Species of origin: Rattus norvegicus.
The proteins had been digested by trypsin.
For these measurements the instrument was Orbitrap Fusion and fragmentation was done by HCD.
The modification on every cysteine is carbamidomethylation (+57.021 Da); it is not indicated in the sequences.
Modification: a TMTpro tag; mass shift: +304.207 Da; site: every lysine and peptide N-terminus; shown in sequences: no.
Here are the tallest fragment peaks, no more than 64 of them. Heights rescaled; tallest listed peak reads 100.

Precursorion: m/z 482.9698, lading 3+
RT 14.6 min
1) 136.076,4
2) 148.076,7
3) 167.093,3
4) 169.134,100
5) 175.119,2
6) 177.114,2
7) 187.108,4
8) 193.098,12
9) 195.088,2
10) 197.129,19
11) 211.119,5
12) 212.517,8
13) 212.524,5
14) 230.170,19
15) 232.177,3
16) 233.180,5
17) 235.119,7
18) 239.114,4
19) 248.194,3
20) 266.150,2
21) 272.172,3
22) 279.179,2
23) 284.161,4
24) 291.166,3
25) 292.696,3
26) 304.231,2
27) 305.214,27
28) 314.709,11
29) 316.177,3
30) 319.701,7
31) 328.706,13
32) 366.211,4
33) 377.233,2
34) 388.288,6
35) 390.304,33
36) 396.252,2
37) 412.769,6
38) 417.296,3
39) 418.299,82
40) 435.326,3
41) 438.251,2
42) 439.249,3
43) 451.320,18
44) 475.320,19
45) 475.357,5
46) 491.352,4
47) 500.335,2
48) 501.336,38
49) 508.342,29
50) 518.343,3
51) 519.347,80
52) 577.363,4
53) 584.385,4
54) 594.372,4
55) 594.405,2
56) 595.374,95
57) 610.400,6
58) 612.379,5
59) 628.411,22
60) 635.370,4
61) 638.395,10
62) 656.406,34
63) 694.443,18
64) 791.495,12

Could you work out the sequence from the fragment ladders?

The precursor sits at m/z 482.9698 with charge 3+, so the neutral mass is 1445.888 Da.

Stepping through the y ions from the C-terminus, beginning from water plus a proton (19.018):
y1 451.320: +432.302 = K(+304.21)
y2 508.342: +57.022 = G
y3 595.374: +87.032 = S
y4 694.443: +99.069 = V
y5 791.495: +97.052 = P
Subtracting the last y ion from MH+: 655.40 = a gap that this step does not resolve

b-ion ladder, read starting at the N-terminus, from a single proton (1.007):
b1 418.299: +417.292 = L/I with the terminal +304.21
b2 519.347: +101.048 = T
b3 656.406: +137.059 = H

Calculated mass 1445.885 Da; matched peptide ITHPVSGK. The mass differences alone cannot distinguish L from I.

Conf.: confident, 99%
Annotation:
451.320  y1
508.342  y2
595.374  y3
694.443  y4
791.495  y5
396.252  y5^2
418.299  b1
519.347  b2
656.406  b3
328.706  b3^2
377.233  b4^2
577.363  y3-H2O
501.336  b2-H2O
638.395  b3-H2O
319.701  b3-H2O^2
390.304  a1
491.352  a2
628.411  a3
169.134  int PV-CO
187.108  int VS
197.129  int PV
211.119  int TH-CO
235.119  int HP
239.114  int TH
266.150  int PVS-H2O
284.161  int PVS
305.214  whole tag